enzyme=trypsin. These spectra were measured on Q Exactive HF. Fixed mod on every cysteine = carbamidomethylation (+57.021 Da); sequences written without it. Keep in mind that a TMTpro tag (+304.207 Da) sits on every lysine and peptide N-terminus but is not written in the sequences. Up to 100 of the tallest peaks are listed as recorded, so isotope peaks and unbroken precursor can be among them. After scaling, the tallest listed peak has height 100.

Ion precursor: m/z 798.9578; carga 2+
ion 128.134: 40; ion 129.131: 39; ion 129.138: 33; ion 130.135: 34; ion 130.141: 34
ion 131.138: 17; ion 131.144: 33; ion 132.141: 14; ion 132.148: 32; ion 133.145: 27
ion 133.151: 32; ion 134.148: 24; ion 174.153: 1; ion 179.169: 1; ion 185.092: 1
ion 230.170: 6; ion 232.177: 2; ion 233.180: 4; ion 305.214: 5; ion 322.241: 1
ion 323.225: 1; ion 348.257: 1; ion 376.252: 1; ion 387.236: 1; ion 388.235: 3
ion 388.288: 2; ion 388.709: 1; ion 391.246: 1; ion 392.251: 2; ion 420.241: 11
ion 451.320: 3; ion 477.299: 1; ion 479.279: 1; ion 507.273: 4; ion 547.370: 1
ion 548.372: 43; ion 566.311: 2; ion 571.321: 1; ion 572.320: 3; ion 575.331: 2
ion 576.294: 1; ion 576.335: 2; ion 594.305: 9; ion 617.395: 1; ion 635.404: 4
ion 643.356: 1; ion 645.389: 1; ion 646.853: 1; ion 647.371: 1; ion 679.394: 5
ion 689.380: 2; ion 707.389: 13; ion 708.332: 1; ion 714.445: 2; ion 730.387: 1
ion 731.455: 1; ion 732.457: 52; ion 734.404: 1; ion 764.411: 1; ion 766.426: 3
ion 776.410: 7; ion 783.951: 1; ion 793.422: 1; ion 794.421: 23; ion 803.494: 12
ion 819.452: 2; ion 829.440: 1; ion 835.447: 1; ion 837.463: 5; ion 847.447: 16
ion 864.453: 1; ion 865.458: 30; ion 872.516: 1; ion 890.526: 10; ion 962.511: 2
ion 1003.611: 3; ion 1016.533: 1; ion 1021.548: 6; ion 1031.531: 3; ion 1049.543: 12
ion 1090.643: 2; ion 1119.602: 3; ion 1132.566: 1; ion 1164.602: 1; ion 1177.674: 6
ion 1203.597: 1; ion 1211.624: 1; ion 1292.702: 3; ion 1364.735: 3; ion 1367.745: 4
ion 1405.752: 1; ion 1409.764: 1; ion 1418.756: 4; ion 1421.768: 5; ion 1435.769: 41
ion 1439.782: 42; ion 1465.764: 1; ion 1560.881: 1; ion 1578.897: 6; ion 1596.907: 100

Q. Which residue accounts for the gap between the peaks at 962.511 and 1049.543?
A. Delta = 87.032; match: serine (S) (residue mass 87.032).

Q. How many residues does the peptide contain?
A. Residues: 10.

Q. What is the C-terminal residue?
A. The residue is lysine (K).

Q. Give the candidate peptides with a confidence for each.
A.
1) DSSLSAPSPK	confident, 99%

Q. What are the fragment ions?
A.
mz,ion
1596.91,precursor
732.46,y4
548.37,y2
128.13,reporter ion
129.13,reporter ion
130.14,reporter ion
130.14,reporter ion
131.14,reporter ion
129.14,reporter ion
133.15,reporter ion
132.15,reporter ion
865.46,b6
133.15,reporter ion
134.15,reporter ion
794.42,b5
131.14,reporter ion
847.45,b6-H2O
132.14,reporter ion
707.39,b4
1049.54,b8
803.49,y5
420.24,b1
890.53,y6
594.31,b3
776.41,b5-H2O
1021.55,a8
1177.67,y9
837.46,a6
679.39,a4
305.21,intact tag
635.40,y3
507.27,b2
451.32,y1
1031.53,b8-H2O
1003.61,y7
766.43,a5
1090.64,y8
962.51,b7
392.25,a1
714.45,y4-H2O
566.31,a3
689.38,b4-H2O
576.29,b3-H2O
479.28,a2
872.52,y6-H2O
617.40,y3-H2O
185.09,int(PS)

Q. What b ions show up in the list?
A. b1, b2, b3, b4, b5, b6, b7 and b8.

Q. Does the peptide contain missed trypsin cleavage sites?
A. No, none.